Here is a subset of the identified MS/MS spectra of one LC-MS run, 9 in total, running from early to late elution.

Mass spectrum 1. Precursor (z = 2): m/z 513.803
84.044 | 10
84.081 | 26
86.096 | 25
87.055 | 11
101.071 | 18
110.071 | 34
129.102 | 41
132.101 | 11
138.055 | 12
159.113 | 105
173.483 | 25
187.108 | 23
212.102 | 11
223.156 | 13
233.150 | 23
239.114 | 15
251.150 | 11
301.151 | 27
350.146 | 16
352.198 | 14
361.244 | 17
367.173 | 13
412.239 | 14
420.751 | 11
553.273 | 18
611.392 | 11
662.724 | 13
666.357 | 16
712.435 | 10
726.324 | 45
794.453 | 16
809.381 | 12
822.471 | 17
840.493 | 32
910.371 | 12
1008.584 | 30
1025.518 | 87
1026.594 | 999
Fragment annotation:
- 84.044: immonium Q-NH3
- 84.081: immonium K-NH3
- 86.096: immonium L/I
- 101.071: immonium Q
- 110.071: immonium H
- 132.101: y1
- 159.113: a2
- 187.108: b2
- 233.150: y2
- 352.198: internal THI
- 361.244: y3
- 367.173: internal QTH
- 412.239: y7-NH3 2+
- 420.751: y7 2+
- 553.273: b5
- 611.392: y5
- 666.357: b6
- 712.435: y6
- 794.453: b7
- 840.493: y7
- 1026.594: precursor
Interpretation: SVQTHIKTL (prob. 0.99)
Order not fixed by the main ion series: S1-V2

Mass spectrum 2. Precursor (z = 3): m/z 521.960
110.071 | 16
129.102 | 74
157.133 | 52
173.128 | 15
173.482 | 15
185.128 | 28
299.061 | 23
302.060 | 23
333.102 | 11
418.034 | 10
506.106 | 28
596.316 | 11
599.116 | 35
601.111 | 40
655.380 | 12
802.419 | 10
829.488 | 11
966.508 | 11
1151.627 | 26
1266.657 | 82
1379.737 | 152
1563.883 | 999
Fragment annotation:
- 110.071: immonium H
- 157.133: a2
- 185.128: b2
- 966.508: y10
- 1151.627: y12
- 1266.657: y13
- 1379.737: y14
Interpretation: ALLDGKNVNAGGHKLG (prob. 0.90)
Order not fixed by the main ion series: A1-L2, G5-K6, N7-G16

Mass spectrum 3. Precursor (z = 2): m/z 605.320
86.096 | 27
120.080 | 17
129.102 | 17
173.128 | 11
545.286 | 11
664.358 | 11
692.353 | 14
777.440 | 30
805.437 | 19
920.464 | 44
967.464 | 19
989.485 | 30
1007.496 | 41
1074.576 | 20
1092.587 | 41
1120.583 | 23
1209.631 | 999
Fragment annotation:
- 86.096: immonium L/I
- 120.080: immonium F
- 545.286: b4
- 664.358: a5
- 692.353: b5
- 777.440: a6
- 805.437: b6
- 920.464: b7
- 989.485: b8-H2O
- 1007.496: b8
- 1092.587: a9
- 1120.583: b9
- 1209.631: precursor
Interpretation: RMKEFLDSLA (prob. 0.99)
Order not fixed by the main ion series: R1-E4

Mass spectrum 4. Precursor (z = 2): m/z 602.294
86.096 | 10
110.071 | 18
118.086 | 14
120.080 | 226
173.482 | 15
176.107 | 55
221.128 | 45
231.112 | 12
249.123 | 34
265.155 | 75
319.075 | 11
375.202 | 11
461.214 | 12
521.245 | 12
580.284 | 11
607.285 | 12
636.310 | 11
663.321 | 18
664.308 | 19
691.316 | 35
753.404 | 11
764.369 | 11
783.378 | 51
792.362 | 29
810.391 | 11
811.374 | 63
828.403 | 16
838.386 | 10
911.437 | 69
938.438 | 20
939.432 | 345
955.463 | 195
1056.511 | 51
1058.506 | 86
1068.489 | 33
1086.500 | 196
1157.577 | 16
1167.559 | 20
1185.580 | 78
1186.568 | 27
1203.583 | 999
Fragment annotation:
- 118.086: y1
- 120.080: immonium F
- 221.128: a2
- 231.112: b2-H2O
- 249.123: b2
- 265.155: y2
- 375.202: y3-H2O
- 461.214: b8-H2O 2+
- 607.285: b5
- 636.310: a6
- 664.308: b6
- 753.404: y6
- 783.378: a7
- 811.374: b7
- 911.437: a8
- 938.438: y8-NH3
- 939.432: b8
- 955.463: y8
- 1056.511: y9
- 1058.506: a9
- 1068.489: b9-H2O
- 1086.500: b9
- 1203.583: precursor
Interpretation: FTSDRGFQFV (prob. 0.99)
Order not fixed by the main ion series: S3-D4

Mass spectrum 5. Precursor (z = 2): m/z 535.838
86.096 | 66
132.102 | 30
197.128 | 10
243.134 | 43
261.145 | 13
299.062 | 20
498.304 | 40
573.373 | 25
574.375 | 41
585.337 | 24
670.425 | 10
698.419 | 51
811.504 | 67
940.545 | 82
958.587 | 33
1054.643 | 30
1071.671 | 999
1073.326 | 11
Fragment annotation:
- 86.096: immonium L/I
- 132.102: y1
- 243.134: y2-NH3
- 498.304: b4
- 585.337: b5
- 670.425: a6
- 698.419: b6
- 811.504: b7
- 940.545: y8-NH3
Interpretation: LRDLSLLQI (prob. 0.85)
Order not fixed by the main ion series: L1-L4

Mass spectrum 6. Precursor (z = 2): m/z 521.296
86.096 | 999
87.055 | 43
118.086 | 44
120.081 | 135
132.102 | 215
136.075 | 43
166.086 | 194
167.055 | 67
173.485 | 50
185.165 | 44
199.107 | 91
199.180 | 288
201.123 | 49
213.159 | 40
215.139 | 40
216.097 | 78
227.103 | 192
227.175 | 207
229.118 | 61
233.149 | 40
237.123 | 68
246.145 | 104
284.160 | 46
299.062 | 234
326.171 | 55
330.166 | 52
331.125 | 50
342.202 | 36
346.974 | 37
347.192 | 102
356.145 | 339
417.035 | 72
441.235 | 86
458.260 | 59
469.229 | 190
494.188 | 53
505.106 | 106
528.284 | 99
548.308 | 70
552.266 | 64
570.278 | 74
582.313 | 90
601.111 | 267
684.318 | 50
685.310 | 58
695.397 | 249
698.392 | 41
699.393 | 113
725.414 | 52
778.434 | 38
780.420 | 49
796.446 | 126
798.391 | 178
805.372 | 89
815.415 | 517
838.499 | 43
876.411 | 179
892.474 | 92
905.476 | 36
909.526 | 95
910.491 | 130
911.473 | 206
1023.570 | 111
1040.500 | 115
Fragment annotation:
- 86.096: immonium L/I
- 87.055: immonium N
- 132.102: y1
- 199.107: internal PE-CO
- 199.180: a2
- 215.139: internal IT
- 216.097: internal TN
- 227.103: internal PE
- 227.175: b2
- 229.118: y2-NH3
- 246.145: y2
- 330.166: y3-NH3
- 347.192: y3
- 356.145: internal PEE
- 469.229: internal LPEE
- 570.278: internal PEEIT
- 582.313: b5
- 684.318: internal PEEITN
- 695.397: b6
- 778.434: b7-H2O
- 796.446: b7
- 798.391: y7-NH3
- 815.415: y7
- 892.474: b8-H2O
- 910.491: b8
- 911.473: y8-NH3
Interpretation: ILPEEITNL (prob. 0.99)
Order not fixed by the main ion series: P3-E5

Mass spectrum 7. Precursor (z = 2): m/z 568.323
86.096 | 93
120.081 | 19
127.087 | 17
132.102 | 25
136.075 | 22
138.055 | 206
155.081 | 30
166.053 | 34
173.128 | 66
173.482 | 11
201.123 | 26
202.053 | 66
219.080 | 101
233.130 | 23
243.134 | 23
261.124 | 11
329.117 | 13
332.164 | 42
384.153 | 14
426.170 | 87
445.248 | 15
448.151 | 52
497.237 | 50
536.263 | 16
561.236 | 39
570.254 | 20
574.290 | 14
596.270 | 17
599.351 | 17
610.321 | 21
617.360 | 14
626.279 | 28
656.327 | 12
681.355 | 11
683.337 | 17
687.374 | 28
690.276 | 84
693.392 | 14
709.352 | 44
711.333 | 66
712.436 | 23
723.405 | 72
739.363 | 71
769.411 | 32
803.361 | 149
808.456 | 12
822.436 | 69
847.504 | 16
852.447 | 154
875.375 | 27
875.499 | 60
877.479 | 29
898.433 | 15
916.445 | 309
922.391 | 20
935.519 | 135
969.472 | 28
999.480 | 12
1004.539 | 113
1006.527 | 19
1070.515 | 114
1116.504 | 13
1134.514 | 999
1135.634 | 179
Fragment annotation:
- 86.096: immonium L/I
- 132.102: y1
- 136.075: immonium Y
- 173.128: a2
- 201.123: b2
- 243.134: y2-H2O
- 599.351: b5
- 693.392: y5
- 712.436: b6
- 822.436: y6
- 847.504: a7
- 875.499: b7
- 935.519: y7
- 1004.539: b8
- 1135.634: precursor
Interpretation: SLIERLYEI (prob. 0.99)
Order not fixed by the main ion series: S1-L2

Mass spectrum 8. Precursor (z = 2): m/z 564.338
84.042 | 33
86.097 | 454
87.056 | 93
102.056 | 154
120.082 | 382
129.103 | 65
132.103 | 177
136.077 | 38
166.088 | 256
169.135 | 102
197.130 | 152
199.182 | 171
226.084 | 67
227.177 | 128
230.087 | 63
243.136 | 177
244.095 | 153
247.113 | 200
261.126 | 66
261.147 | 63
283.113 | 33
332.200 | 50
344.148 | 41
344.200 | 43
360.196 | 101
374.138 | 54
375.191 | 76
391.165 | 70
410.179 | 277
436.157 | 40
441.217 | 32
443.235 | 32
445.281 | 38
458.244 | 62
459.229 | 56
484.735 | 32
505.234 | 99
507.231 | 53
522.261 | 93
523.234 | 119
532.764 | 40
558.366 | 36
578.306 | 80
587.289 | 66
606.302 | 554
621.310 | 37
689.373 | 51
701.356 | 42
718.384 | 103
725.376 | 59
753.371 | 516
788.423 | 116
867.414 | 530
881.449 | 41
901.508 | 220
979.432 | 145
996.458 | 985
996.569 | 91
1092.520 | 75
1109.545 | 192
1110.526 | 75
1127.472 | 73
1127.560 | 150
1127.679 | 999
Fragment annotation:
- 86.097: immonium L/I
- 87.056: immonium N
- 132.103: y1
- 199.182: a2
- 227.177: b2
- 445.281: y4
- 558.366: y5
- 788.423: y7
- 901.508: y8
- 1127.679: precursor
Interpretation: LLIDDIKNAL (prob. 0.90)
Order not fixed by the main ion series: K7-A9
Probably co-isolated: VM(ox)YPVFNEL (2+, m/z 564.28): b2 247.113, y2 261.147, y3 375.191, b3 410.179, b4 507.231, y4 522.261, b5 606.302, y6 718.384, b6 753.371, b7 867.414, y7 881.449, b8 996.458

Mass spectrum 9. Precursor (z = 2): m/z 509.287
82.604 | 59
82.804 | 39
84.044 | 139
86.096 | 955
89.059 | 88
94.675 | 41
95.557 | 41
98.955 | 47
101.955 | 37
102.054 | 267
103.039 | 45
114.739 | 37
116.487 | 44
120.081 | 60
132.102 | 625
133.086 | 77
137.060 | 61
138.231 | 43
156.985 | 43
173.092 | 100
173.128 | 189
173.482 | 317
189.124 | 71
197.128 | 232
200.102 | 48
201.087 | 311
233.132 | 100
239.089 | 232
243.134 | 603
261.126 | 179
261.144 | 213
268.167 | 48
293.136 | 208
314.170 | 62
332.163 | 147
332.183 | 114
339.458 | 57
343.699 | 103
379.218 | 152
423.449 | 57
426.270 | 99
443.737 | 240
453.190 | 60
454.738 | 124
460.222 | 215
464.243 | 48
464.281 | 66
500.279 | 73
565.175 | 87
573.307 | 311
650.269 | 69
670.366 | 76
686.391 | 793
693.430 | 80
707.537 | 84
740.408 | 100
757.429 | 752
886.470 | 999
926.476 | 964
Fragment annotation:
- 84.044: immonium E-H2O
- 86.096: immonium L/I
- 102.054: immonium E
- 132.102: y1
- 173.092: internal AE-CO
- 197.128: b2-CH4SO
- 200.102: internal AQ
- 201.087: internal AE
- 233.132: a2
- 243.134: y2-H2O
- 261.126: b2
- 261.144: y2
- 268.167: b3-CH4SO
- 314.170: y3-H2O
- 332.163: b3
- 332.183: y3
- 426.270: internal LAQL
- 460.222: b4
- 500.279: precursor-H2O 2+
- 573.307: b5
- 686.391: b6
- 693.430: b7-CH4SO
- 757.429: b7
- 886.470: b8
Interpretation: M(ox)LAQLLAEL (prob. 0.99)
Order not fixed by the main ion series: M1-L2

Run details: The sample was obtained from Homo sapiens. Conditions of this sample: run type: fraction series; strain: SK-N-MC expressing HLA-A*02:01; material: cells; health: Ewing sarcoma; treatment: untreated; extract: HLA class I peptides (bb7.2 immunoprecipitation); fraction: 5. These are peptides measured without any protease digest. The peptides were measured on Orbitrap Fusion.